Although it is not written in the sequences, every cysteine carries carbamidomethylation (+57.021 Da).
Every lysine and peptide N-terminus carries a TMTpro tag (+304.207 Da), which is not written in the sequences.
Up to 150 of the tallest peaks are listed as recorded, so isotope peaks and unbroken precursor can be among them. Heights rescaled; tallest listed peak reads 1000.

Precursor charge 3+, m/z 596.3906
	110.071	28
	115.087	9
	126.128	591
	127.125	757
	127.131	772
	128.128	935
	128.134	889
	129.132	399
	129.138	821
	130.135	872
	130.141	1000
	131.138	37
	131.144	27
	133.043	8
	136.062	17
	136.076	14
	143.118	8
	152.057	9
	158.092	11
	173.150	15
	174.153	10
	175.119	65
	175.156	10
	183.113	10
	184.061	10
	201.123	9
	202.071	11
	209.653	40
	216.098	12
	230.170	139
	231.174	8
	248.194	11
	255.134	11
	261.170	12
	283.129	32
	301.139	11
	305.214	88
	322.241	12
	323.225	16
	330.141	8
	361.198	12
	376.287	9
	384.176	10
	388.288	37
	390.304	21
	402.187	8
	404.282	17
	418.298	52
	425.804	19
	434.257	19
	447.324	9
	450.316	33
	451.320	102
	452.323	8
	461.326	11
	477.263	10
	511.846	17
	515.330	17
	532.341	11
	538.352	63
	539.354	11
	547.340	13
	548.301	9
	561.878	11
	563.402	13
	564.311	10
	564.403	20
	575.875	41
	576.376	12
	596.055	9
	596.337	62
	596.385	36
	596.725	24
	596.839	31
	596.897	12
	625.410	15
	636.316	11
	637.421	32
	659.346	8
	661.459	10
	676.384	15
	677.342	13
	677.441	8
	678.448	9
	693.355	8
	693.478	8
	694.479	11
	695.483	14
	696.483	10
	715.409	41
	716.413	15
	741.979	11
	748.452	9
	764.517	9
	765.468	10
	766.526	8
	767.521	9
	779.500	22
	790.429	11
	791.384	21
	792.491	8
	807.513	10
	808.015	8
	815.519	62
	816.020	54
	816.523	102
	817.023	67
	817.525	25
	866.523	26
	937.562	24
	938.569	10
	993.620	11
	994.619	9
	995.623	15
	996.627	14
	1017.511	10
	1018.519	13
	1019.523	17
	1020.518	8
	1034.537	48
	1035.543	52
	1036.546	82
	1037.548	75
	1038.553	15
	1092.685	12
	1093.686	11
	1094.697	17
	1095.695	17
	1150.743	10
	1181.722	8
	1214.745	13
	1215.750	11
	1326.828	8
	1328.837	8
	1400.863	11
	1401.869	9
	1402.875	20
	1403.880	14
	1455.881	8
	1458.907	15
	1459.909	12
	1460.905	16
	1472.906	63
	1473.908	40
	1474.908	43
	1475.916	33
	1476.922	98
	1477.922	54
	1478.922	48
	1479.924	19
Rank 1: LKATQVSK (almost certain, 99%)
Formula: C62[13C]21H146N14[15N]6O21
Precursor mass error: +0.1 ppm
Intensity explained: 75%
Bond coverage: 7 of 7
Precursor neutral mass: 1786.150 Da
Stretches of unproven order: none
Fragment matches: 451.320 = y1, 538.352 = y2, 637.421 = y3, 866.523 = y5, 937.562 = y6, 418.298 = b1, 425.804 = b2^2, 461.326 = b3^2, 511.846 = b4^2, 1150.743 = b5, 575.875 = b5^2, 625.410 = b6^2, 261.170 = y2-17^2, 748.452 = y4-17, 390.304 = a1, 305.214 = intact tag, 126.128 = reporter ion, 127.125 = reporter ion, 127.131 = reporter ion, 128.128 = reporter ion, 128.134 = reporter ion, 129.132 = reporter ion, 129.138 = reporter ion, 130.135 = reporter ion, 130.141 = reporter ion, 131.138 = reporter ion, 131.144 = reporter ion, 452.323 = y1 isotope, 539.354 = y2 isotope, 576.376 = b5^2 isotope, 938.569 = y6 isotope

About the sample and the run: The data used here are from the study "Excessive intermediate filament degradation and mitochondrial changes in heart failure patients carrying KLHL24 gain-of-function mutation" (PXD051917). The sample comes from Homo sapiens. Digest: trypsin. The mass spectrometer used was Orbitrap Exploris 480, with HCD as the fragmentation method.